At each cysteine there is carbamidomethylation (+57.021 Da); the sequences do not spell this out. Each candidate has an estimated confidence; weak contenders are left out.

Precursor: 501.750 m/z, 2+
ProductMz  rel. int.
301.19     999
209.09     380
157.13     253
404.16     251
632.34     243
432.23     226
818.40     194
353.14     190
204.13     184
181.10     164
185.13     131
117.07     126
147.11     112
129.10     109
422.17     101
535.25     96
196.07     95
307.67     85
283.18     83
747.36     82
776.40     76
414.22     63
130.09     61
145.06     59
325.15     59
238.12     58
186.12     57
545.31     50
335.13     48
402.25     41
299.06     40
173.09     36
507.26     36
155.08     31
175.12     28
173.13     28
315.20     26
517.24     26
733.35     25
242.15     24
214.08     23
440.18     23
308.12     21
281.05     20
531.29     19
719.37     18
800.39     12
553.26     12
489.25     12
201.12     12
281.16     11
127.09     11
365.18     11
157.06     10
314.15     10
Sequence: EPGSSIMPGK
Confidence: secure, 99%
Modified residues: none
Molecular formula: C42H71N11O15S
Share of listed intensity explained: 62%
Protein match: Fumarate hydratase, mitochondrial (FH, P07954)
Protein positions: 362-371
Observed mass: 1001.485 Da
Peak annotations: {"internal-GS-CO": 117.07, "internal-PG-CO": 127.09, "y1-H2O": 129.10, "y1-NH3": 130.09, "internal-GS": 145.06, "y1": 147.11, "internal-PG": 155.08, "internal-SI-CO": 173.13, "y2-H2O": 186.12, "internal-SI": 201.12, "y2": 204.13, "b2-H2O": 209.09, "y3-H2O": 283.18, "y3": 301.19, "y6-H2O++": 307.67, "b4-H2O": 353.14, "y4-H2O": 414.22, "y4": 432.23, "b5-H2O": 440.18, "y5": 545.31, "b6-H2O": 553.26, "y6": 632.34, "y7": 719.37, "y8": 776.40}

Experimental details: This sample is of Homo sapiens origin. Ion dissociation was performed by HCD.